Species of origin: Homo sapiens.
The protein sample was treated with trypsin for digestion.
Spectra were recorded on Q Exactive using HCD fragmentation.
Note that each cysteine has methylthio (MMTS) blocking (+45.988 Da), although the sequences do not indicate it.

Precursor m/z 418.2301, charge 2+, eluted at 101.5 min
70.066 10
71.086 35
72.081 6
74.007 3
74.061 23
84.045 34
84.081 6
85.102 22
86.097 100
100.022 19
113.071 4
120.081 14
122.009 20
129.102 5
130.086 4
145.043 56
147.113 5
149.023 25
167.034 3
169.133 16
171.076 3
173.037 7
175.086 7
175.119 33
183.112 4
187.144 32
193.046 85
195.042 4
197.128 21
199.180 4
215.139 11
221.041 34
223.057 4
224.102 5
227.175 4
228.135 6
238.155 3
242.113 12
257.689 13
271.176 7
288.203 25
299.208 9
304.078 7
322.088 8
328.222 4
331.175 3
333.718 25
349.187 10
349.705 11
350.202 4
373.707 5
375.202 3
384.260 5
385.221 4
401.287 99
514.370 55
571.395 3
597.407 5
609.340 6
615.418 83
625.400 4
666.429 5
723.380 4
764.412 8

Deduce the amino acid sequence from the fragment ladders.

Precursor (2+) at m/z 418.2301: neutral mass 834.446 Da.

The y series is read from the C-terminus and starts from water plus a proton (19.018):
y1 175.119: +156.101 = R
y2 288.203: +113.084 = L/I
y3 401.287: +113.084 = L/I
y4 514.370: +113.083 = L/I
y5 615.418: +101.048 = T
y6 764.412: +148.994 = C(+45.99)
Gap between the last y ion and the whole peptide (MH+): 71.04 = A

b fragments, read from the N-terminus, starting with one proton (1.007):
b2 221.041: +220.034 = a gap (could be A + C(+45.99), in either order)
b3 322.088: +101.047 = T

The matched peptide reads ACTILLR and has a calculated mass of 834.446 Da. Caveat: nothing in these steps tells L from I.

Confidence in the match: confident, 99%
Interpreted peaks: {"74.061": "imm T", "86.097": "imm L/I", "175.119": "y1", "187.144": "internal-TI-CO", "193.046": "a2", "197.128": "internal-TI-H2O", "199.180": "internal-IL-CO", "215.139": "internal-TI", "221.041": "b2", "227.175": "internal-IL", "257.689": "y4^2", "271.176": "y2-NH3", "288.203": "y2", "299.208": "y5-H2O^2", "304.078": "b3-H2O", "322.088": "b3", "328.222": "internal-TIL", "373.707": "y6-H2O^2", "384.260": "y3-NH3", "401.287": "y3", "514.370": "y4", "597.407": "y5-H2O", "615.418": "y5", "764.412": "y6"}